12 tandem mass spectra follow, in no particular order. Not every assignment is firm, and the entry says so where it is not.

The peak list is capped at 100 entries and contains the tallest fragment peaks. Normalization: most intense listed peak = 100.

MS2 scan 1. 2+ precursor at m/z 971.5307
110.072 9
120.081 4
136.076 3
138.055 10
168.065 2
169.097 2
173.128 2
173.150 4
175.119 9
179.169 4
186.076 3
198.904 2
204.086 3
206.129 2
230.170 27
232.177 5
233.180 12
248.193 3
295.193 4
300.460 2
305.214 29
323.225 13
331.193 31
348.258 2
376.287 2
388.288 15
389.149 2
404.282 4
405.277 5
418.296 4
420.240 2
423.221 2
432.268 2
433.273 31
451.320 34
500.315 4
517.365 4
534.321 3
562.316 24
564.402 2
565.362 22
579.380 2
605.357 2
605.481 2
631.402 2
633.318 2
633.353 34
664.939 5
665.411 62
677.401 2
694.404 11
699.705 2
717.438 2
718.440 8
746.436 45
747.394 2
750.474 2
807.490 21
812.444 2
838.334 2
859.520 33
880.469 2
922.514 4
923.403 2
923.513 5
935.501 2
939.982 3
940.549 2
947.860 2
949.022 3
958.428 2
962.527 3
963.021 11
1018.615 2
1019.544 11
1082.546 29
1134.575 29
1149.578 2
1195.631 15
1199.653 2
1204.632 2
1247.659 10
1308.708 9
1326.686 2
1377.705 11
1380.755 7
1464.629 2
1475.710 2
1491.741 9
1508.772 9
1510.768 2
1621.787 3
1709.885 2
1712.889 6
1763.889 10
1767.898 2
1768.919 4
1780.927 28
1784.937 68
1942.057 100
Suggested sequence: [TMTpro]-QEALIC[Carbamidomethyl]DLENK[TMTpro] isolated at M+1
Match confidence: 0.90
Competing matches: none
Share of listed intensity explained: 43% | Bonds covered: 10 of 10 | Precursor neutral mass: 1941.047 Da (M+1 peak)
Identified fragments:
746.44,b4
451.32,y1
633.35,b3
859.52,b5
433.27,b1
1134.58,b7
1082.55,y6
305.21,intact tag
562.32,b2
565.36,y2
807.49,y4
1195.63,y7
963.02,parent-17(2+) M+1
694.40,y3
1019.54,b6
1247.66,b8
1308.71,y8
718.44,a4
923.51,y5 M+1
405.28,a1
922.51,y5
962.53,parent-17(2+)
534.32,a2
605.36,a3
389.15,int. IC[Carbamidomethyl]D

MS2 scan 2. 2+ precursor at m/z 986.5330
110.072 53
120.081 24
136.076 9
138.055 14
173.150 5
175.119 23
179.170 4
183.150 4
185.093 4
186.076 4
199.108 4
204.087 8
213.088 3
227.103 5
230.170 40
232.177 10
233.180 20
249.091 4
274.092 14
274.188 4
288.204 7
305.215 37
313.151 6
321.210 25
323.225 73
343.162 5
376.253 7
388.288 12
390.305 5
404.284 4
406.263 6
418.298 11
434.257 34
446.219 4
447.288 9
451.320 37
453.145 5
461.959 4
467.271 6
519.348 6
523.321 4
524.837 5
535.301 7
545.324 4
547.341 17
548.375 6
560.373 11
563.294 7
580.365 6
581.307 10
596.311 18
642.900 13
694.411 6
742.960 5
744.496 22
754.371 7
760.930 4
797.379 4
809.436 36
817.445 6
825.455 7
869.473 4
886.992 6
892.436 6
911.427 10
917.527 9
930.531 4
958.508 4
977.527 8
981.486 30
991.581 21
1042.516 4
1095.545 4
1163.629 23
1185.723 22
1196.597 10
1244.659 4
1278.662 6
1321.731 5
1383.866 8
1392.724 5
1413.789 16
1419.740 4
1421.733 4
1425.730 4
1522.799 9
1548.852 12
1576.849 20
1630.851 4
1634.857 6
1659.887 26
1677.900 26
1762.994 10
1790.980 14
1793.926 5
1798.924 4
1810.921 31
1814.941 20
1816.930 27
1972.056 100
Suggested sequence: [TMTpro]-EIFDGDK[TMTpro]YTIY
Match confidence: 0.99
Competing matches: none
Share of listed intensity explained: 38% | Bonds covered: 9 of 10 | Precursor neutral mass: 1971.051 Da | Peptide ends: one end was not made by the enzyme
Identified fragments:
1972.06,parent
305.22,intact tag
809.44,b4
434.26,b1
981.49,b6
1677.90,b9
1659.89,b9-18
120.08,imm(F)
1163.63,y7
991.58,y5
1576.85,b8
547.34,b2
1413.79,b7
1790.98,b10
1548.85,a8
1762.99,a10
136.08,imm(Y)
977.53,parent-18(2+)
694.41,b3
1278.66,y8
519.35,a2
406.26,a1
886.99,b10-18(2+)
1425.73,y9

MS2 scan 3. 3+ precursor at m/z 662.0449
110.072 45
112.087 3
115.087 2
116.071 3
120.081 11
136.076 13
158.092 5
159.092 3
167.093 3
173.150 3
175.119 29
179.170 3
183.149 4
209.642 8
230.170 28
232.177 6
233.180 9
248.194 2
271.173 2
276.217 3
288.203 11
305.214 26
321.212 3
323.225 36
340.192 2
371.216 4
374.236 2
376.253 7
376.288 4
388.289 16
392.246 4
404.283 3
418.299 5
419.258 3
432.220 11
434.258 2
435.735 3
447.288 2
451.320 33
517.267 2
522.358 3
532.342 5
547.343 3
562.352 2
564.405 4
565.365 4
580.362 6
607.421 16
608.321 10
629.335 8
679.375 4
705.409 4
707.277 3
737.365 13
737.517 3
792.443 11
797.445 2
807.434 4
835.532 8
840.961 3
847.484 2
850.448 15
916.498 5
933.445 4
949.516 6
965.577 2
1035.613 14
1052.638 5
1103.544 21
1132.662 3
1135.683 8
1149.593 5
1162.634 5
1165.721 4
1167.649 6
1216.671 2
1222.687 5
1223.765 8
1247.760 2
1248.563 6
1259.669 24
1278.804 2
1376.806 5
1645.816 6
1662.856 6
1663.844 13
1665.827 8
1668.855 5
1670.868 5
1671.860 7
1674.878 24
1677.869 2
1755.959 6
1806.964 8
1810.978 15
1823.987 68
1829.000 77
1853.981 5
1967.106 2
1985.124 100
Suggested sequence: [TMTpro]-STDELVAEVEK[TMTpro]R
Match confidence: 0.90
Competing matches: none
Share of listed intensity explained: 16% | Bonds covered: 8 of 11 | Precursor neutral mass: 1983.113 Da | Peptide ends: one end was not made by the enzyme
Identified fragments:
175.12,y1
305.21,intact tag
607.42,y2
850.45,b5
1035.61,y6
737.37,b4
608.32,b3
835.53,y4
949.52,b6
1376.81,y9
1149.59,b8
158.09,y1-17
392.25,b1
112.09,imm(R-17)
1247.76,y8

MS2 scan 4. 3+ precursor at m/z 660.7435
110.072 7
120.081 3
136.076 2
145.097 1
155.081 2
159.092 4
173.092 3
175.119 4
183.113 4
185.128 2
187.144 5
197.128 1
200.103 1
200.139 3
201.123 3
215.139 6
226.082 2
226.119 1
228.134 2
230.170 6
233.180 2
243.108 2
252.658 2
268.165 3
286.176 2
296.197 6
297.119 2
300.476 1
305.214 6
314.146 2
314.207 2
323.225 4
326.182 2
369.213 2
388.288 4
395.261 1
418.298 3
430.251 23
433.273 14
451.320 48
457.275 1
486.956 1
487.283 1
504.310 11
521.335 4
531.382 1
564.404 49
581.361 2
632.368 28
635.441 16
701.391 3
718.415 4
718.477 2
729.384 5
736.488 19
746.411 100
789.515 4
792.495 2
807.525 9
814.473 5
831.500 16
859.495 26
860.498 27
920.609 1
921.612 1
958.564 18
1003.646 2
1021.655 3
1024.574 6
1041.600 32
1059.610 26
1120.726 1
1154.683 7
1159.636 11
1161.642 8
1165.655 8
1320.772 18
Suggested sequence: [TMTpro]-QAQNIVTLATAIK[TMTpro] isolated at M+1
Match confidence: 0.99
Competing matches: none
Share of listed intensity explained: 79% | Bonds covered: 12 of 12 | Precursor neutral mass: 1979.209 Da (M+1 peak)
Identified fragments:
746.41,b4
564.40,y2
451.32,y1
1041.60,b7-18
632.37,b3
860.50,b5 M+1
1059.61,b7
859.50,b5
736.49,y4
958.56,b6
635.44,y3
831.50,a5
433.27,b1
504.31,b2
807.53,y5
1154.68,b8-18
305.21,intact tag
215.14,int. TL
296.20,int. IVT-18
729.38,b4-17
187.14,int. TL-28
789.52,y5-18
718.42,a4
183.11,int. VT-18
200.14,int. NI-28
173.09,int. AT
201.12,int. VT
268.17,int. TLA-18
1021.66,y7
1003.65,y7-18
286.18,int. TLA
155.08,int. AT-18
228.13,int. NI
718.48,y4-18
243.11,int. QN
314.15,int. AQN
185.13,int. LA
314.21,int. IVT
145.10,int. AT-28
487.28,b2-17
197.13,int. TL-18
395.26,y5-18(2+)
921.61,y6 M+1
1120.73,y8
200.10,int. AQ
920.61,y6

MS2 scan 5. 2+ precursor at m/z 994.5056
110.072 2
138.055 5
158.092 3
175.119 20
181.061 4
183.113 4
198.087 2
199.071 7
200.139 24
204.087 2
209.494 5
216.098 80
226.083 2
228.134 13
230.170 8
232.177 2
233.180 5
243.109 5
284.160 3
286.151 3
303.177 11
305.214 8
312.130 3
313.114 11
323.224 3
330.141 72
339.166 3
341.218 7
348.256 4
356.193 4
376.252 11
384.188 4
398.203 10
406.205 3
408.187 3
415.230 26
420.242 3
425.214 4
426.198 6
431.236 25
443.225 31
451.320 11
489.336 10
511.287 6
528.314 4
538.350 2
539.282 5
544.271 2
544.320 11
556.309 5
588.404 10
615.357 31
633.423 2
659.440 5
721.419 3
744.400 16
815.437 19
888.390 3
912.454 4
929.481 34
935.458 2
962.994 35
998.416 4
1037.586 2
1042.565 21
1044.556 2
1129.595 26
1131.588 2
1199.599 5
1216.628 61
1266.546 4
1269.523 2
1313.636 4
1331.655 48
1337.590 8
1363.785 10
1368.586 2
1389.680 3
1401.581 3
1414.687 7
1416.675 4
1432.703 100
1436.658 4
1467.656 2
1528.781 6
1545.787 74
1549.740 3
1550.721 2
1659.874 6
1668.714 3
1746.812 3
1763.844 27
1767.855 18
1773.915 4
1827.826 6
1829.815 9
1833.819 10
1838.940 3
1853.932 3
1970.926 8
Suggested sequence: SQNILTDSSLNAEAIQQR
Match confidence: 0.99
Competing matches: none
Share of listed intensity explained: 71% | Bonds covered: 16 of 17 | Precursor neutral mass: 1986.997 Da
Identified fragments:
1432.70,y13
216.10,b2
1545.79,y14
330.14,b3
1216.63,y11
1331.66,y12
929.48,y8
615.36,y5
443.23,b4
1129.60,y10
415.23,a4
431.24,y3
200.14,int. NI-28
1042.57,y9
175.12,y1
815.44,y7
744.40,y6
228.13,int. NI
544.32,y4
313.11,b3-17
303.18,y2
199.07,b2-17
341.22,int. NIL
1414.69,y13-18
426.20,b4-17
556.31,b5
539.28,b5-17
1199.60,y11-17
243.11,int. QN
912.45,y8-17
1313.64,y12-18
356.19,int. QNI
425.21,b4-18
528.31,a5
286.15,y2-17
312.13,b3-18
158.09,y1-17
198.09,b2-18

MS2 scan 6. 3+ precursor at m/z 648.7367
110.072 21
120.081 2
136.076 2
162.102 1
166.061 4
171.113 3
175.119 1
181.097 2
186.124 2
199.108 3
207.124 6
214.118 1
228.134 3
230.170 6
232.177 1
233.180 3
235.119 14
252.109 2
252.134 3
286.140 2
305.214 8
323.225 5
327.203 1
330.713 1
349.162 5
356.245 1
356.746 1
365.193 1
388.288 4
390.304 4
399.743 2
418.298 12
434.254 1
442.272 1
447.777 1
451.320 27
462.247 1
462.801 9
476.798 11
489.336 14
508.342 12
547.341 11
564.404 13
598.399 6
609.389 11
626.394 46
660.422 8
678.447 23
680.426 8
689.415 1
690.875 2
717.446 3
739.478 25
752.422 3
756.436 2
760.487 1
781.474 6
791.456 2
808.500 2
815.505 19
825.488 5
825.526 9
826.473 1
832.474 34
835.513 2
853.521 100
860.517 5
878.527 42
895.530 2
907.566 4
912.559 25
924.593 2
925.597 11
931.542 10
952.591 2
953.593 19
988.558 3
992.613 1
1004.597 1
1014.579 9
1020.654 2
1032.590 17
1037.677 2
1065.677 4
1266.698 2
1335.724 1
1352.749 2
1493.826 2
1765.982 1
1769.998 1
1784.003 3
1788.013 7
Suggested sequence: [TMTpro]-LAHLNVIPTATGK[TMTpro] isolated at M+1
Match confidence: 0.99
Competing matches: none
Share of listed intensity explained: 58% | Bonds covered: 12 of 12 | Precursor neutral mass: 1943.188 Da (M+1 peak)
Identified fragments:
853.52,b5
626.39,b3
878.53,y6
451.32,y1
739.48,b4
110.07,imm(H)
953.59,b6 M+1
489.34,b2
508.34,y2
418.30,b1
609.39,y3
925.60,a6 M+1
476.80,b6(2+)
825.53,a5
305.21,intact tag
680.43,y4
781.47,y5
598.40,a3
860.52,y6-18
1065.68,b7
390.30,a1
228.13,int. LN
171.11,int. PT-28
199.11,int. PT
1037.68,a7
181.10,int. PT-18
952.59,b6
835.51,b5-18
186.12,int. NV-28
924.59,a6
365.19,int. HLN
214.12,int. NV
327.20,int. LNV

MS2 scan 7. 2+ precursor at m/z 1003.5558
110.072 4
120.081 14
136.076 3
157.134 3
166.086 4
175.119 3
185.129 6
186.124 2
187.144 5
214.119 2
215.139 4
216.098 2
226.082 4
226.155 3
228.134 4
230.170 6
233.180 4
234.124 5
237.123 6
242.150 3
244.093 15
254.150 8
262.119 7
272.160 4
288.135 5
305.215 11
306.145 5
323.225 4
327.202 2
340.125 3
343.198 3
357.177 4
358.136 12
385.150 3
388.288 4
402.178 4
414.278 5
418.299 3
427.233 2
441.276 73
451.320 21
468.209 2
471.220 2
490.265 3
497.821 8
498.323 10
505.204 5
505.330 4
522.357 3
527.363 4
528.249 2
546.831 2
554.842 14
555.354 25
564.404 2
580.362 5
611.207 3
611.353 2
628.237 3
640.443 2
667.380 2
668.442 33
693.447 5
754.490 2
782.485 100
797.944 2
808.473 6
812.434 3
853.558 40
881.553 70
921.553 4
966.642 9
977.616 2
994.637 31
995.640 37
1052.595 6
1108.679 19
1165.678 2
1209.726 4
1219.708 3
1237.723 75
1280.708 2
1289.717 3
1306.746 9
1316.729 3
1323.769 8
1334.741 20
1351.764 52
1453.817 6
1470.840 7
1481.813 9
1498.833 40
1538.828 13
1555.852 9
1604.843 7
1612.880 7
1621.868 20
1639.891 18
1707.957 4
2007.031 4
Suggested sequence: [TMTpro]-HLLNVINENFGTLAF
Match confidence: 0.99
Competing matches: none
Share of listed intensity explained: 73% | Bonds covered: 12 of 14 | Precursor neutral mass: 2005.097 Da | Peptide ends: one end was not made by the enzyme
Identified fragments:
782.49,b4
1237.72,b8
881.55,b5
1351.76,b9
1498.83,b10
853.56,a5
995.64,b6 M+1
668.44,b3
994.64,b6
555.35,b2
1334.74,b9-17
1108.68,b7
244.09,int. NE
120.08,imm(F)
554.84,b7(2+)
1538.83,b11-17
358.14,int. NEN
305.22,intact tag
1555.85,b11
1481.81,b10-17
966.64,a6
1323.77,a9
254.15,int. GTL-18
1470.84,a10
262.12,int. NF
237.12,y2
185.13,int. LA
414.28,a1
288.14,int. FGT-18
505.20,int. NENF
306.15,int. FGT
187.14,int. TL-28
234.12,int. NF-28
110.07,imm(H)
166.09,y1
357.18,int. INE
228.13,int. LN
215.14,int. TL
1209.73,a8
272.16,int. GTL
527.36,a2
226.08,int. NE-18
1219.71,b8-18
340.13,int. NEN-18
157.13,int. LA-28
343.20,int. GTLA
490.27,y5-18
327.20,int. LNV
667.38,b9-18(2+)
216.10,int. NE-28
640.44,a3
471.22,int. INEN
214.12,int. NV
754.49,a4
977.62,b6-17
186.12,int. NV-28

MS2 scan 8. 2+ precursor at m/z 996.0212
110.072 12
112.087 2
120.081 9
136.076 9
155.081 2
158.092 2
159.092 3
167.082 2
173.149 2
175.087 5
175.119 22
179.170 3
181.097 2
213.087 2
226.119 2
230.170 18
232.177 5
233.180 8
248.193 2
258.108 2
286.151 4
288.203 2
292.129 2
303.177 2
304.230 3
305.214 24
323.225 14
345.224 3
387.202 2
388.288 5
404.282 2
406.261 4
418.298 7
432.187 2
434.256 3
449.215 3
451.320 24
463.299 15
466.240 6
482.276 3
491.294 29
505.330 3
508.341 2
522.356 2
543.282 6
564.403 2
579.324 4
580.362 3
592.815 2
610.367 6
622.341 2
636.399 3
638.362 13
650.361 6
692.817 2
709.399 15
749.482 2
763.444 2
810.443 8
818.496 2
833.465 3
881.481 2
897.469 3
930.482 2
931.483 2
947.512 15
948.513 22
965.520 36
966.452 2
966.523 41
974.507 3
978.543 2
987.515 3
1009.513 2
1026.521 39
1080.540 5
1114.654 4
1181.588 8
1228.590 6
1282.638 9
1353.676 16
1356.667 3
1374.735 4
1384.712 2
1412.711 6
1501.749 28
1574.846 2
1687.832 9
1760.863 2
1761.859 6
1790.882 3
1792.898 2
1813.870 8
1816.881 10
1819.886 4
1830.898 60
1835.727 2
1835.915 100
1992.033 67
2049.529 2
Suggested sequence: [TMTpro]-WFATTDW[Oxidation]IAIYQR
Match confidence: 0.90
Competing matches: none
Share of listed intensity explained: 40% | Bonds covered: 12 of 12 | Precursor neutral mass: 1990.028 Da
Identified fragments:
966.52,y7 M+1
1026.52,b6
965.52,y7
491.29,b1
305.21,intact tag
175.12,y1
1353.68,y11
463.30,a1
709.40,b3
638.36,b2
120.08,imm(F)
136.08,imm(Y)
1282.64,y10
1181.59,y9
810.44,b4
1228.59,b7
1412.71,b9
466.24,y3
650.36,y5
610.37,a2
1080.54,y8
286.15,y2-17
579.32,y4
987.52,parent-17(2+)
449.22,y3-17
159.09,imm(W)
112.09,imm(R-17)
387.20,int. W[Oxidation]IA
158.09,y1-17
763.44,y6
303.18,y2
1384.71,a9

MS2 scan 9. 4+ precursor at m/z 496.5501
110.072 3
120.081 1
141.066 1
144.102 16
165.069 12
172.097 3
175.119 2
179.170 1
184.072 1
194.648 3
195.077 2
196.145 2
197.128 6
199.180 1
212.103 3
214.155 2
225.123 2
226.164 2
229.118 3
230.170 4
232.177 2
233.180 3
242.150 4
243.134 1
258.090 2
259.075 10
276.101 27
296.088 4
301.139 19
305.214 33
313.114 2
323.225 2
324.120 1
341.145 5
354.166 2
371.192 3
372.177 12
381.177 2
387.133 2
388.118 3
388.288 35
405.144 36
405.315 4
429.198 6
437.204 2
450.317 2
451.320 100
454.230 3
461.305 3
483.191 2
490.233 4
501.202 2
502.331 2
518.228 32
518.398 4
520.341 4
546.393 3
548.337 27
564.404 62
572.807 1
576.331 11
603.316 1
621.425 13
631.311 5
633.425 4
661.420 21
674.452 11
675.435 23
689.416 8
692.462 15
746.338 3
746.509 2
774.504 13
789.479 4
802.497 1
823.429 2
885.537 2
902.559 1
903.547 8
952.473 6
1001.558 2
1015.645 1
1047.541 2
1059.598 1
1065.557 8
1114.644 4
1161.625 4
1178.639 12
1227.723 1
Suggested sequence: M[Oxidation]QELIDK[TMTpro]LQLK[TMTpro]
Match confidence: 0.99
Competing matches: none
Share of listed intensity explained: 67% | Bonds covered: 9 of 10 | Precursor neutral mass: 1982.171 Da
Identified fragments:
451.32,y1
564.40,y2
405.14,b3
305.21,intact tag
518.23,b4
548.34,int. DK[TMTpro]
276.10,b2
675.44,y3-17
661.42,int. IDK[TMTpro]
692.46,y3
774.50,int. LIDK[TMTpro]
1178.64,b7
674.45,y3-18
259.08,b2-17
631.31,b5
341.15,b3-64
242.15,int. LQ
1114.64,b7-64
490.23,a4
1161.63,b7-17
520.34,int. DK[TMTpro]-28
789.48,int. DK[TMTpro]LQ
454.23,b4-64
229.12,int. ID
371.19,int. QEL
746.34,b6
212.10,b2-64
546.39,y2-18
388.12,b3-17
258.09,b2-18
226.16,y1(2+)
387.13,b3-18
501.20,b4-17
225.12,int. EL-18
214.16,int. LQ-28
603.32,a5
243.13,int. EL
1227.72,b8-64

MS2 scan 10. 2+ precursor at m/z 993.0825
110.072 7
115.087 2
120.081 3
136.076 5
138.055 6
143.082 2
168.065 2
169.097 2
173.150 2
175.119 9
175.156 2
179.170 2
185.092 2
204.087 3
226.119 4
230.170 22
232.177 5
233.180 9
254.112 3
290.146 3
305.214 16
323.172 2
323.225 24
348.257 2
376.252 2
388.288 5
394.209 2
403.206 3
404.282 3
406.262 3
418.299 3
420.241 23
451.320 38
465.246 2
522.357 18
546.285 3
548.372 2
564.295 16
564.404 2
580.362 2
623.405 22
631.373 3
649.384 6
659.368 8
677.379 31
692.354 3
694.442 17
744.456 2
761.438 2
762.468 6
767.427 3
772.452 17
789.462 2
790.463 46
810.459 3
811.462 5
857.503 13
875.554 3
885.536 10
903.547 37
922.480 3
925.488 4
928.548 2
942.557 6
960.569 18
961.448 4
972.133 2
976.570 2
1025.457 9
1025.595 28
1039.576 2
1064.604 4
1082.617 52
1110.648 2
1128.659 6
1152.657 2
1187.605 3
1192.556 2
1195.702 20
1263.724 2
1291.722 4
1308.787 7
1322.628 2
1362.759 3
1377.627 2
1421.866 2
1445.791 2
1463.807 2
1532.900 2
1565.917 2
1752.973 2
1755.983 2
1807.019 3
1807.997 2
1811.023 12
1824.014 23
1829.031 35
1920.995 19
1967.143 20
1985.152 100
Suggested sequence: no confident match
Precursor neutral mass: 1984.150 Da

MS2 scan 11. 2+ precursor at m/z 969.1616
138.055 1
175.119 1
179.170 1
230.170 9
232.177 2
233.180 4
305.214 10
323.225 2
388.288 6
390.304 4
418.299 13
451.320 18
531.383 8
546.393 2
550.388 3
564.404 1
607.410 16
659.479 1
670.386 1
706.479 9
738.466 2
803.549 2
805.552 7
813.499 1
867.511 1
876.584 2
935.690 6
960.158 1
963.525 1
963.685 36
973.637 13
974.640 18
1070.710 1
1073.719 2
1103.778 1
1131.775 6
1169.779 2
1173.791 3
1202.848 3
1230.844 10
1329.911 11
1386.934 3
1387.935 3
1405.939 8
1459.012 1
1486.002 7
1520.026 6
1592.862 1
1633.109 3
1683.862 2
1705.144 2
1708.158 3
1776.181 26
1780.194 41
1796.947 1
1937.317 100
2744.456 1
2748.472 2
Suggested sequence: [TMTpro]-LLK[TMTpro]PAVVGVK[TMTpro] isolated at M+1
Match confidence: 0.99
Competing matches: none
Share of listed intensity explained: 47% | Bonds covered: 9 of 9 | Precursor neutral mass: 1936.309 Da (M+1 peak)
Identified fragments:
963.69,b3
974.64,y7 M+1
451.32,y1
607.41,y3
973.64,y7
418.30,b1
1329.91,b7
1230.84,b6
305.21,intact tag
706.48,y4
531.38,b2
1405.94,y8
1486.00,b9
805.55,y5
1131.78,b5
935.69,a3
390.30,a1
1387.94,b8 M+1
1202.85,a6
550.39,y2
1386.93,b8
876.58,y6
1103.78,a5

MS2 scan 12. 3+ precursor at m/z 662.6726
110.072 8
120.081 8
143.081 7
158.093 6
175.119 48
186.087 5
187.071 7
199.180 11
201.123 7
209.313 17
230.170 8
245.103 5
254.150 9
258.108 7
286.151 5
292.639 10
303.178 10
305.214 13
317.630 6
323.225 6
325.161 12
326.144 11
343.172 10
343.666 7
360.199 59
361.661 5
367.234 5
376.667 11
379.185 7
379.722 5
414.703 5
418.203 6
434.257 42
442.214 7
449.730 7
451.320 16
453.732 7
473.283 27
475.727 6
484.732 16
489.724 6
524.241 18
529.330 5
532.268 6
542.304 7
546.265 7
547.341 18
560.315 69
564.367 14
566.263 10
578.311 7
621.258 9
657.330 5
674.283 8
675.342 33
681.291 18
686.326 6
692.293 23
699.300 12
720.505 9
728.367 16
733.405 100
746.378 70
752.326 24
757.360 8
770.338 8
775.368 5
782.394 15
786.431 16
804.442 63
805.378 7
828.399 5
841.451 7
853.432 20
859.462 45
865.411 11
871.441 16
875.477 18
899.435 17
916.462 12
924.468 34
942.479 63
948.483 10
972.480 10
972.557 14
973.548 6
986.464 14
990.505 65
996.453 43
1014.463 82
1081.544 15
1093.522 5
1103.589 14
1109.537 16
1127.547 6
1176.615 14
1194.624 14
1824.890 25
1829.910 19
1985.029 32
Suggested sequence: [TMTpro]-ELDAAADLLADSLGQR with an aluminium ion in place of three protons (+23.958 Da) (unlocalised)
Match confidence: 0.90
Competing matches: none
Precursor neutral mass: 1984.996 Da
Identified fragments:
1014.46,b7
746.38,y7
560.32,y5
360.20,y3
175.12,y1
859.46,y8
996.45,b7-18
434.26,b1
675.34,y6
473.28,y4
547.34,b2
899.44,b6
1109.54,b8-18
871.44,a6
728.37,y7-18
986.46,a7
305.21,intact tag
343.17,y3-17
303.18,y2
757.36,b4
542.30,y5-18
841.45,y8-18
258.11,int. AAD
1127.55,b8
686.33,b3
158.09,y1-17
529.33,b2-18
657.33,y6-18
286.15,y2-17
828.40,b5

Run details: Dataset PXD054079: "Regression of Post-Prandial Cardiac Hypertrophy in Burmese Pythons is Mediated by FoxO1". The sample is from Python bivittatus. Protein digestion was performed with trypsin. Instrument = Q Exactive HF-X. The peak lists were processed by MaxQuant, which moves fragments of known charge to their 1+ m/z.